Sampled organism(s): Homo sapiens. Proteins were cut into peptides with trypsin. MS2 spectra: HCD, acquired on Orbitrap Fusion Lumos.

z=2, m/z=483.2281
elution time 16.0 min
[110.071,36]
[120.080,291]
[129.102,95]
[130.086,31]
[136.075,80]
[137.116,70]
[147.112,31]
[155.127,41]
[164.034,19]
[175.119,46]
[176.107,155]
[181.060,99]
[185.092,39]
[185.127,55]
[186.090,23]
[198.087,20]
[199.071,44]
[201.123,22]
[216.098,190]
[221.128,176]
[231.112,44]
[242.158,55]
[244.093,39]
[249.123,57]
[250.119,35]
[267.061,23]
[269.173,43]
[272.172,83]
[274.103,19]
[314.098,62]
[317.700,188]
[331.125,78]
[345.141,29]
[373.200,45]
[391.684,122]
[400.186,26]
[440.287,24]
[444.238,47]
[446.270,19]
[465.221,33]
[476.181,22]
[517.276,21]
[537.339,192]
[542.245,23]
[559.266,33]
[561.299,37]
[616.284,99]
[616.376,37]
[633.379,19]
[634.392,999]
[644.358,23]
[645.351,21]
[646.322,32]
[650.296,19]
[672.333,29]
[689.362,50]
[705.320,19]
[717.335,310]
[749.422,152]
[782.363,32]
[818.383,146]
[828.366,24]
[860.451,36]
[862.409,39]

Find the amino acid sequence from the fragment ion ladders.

The precursor is at m/z 483.2281, its charge is 2+, and its neutral mass is 964.442 Da.

y fragments, read from the C-terminus, starting with one water and one proton (19.018):
y1 155.127: +136.109 = K(+8.01)
y2 242.158: +87.031 = S
y3 373.200: +131.042 = M
y4 444.238: +71.038 = A
y5 559.266: +115.028 = D
y6 616.284: +57.018 = G
y7 717.335: +101.051 = T
y8 818.383: +101.048 = T
The last y ion falls 147.07 short of MH+, which corresponds to F

Match: FTTGDAMSK[+8.0142], calculated mass 964.442 Da.

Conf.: near certain
Interpreted peaks:
ion	m/z
immonium F	120.080
y1-H2O	137.116
y1	155.127
a2	221.128
b2-H2O	231.112
y2	242.158
int. GDA	244.093
b2	249.123
int. TGD	274.103
int. TGDA	345.141
y3	373.200
y4	444.238
y5-NH3	542.245
y5	559.266
y6	616.284
y7	717.335
y8	818.383